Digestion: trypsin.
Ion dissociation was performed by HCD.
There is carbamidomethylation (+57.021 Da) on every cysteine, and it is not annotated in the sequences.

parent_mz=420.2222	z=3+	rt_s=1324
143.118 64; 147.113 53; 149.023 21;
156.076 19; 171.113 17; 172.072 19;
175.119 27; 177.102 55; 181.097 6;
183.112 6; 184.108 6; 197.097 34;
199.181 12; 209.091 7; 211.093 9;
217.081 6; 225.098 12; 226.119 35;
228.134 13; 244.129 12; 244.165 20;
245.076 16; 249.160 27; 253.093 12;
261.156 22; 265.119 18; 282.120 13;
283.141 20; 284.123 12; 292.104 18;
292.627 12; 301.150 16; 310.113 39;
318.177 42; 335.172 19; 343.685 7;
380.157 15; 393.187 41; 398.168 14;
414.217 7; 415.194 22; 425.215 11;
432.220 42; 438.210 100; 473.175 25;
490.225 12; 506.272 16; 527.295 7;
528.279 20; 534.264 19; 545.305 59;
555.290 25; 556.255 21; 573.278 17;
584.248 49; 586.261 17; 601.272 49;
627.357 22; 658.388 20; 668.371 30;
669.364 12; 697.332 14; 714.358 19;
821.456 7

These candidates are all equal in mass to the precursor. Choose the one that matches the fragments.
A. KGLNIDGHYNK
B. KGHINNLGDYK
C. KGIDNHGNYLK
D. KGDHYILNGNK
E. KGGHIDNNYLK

D (KGDHYILNGNK). b and y ions matched in the spectrum: 2 for A, 1 for B, 2 for C, 11 for D and 1 for E.

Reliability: 99%
Ion assignments: 147.113 -> y1, 172.072 -> internal NG, 211.093 -> b4-NH3^2, 225.098 -> internal DH-CO, 228.134 -> internal LN, 244.129 -> y2-NH3, 253.093 -> internal DH, 261.156 -> y2, 283.141 -> b3-H2O, 284.123 -> b3-NH3, 292.627 -> b5-NH3^2, 301.150 -> b3, 310.113 -> internal GDH, 318.177 -> y3, 415.194 -> y4-NH3, 432.220 -> y4, 438.210 -> b4, 473.175 -> internal GDHY, 527.295 -> internal HYIL, 528.279 -> y5-NH3, 545.305 -> y5, 573.278 -> a5, 584.248 -> b5-NH3, 601.272 -> b5, 658.388 -> y6, 697.332 -> b6-NH3, 714.358 -> b6, 821.456 -> y7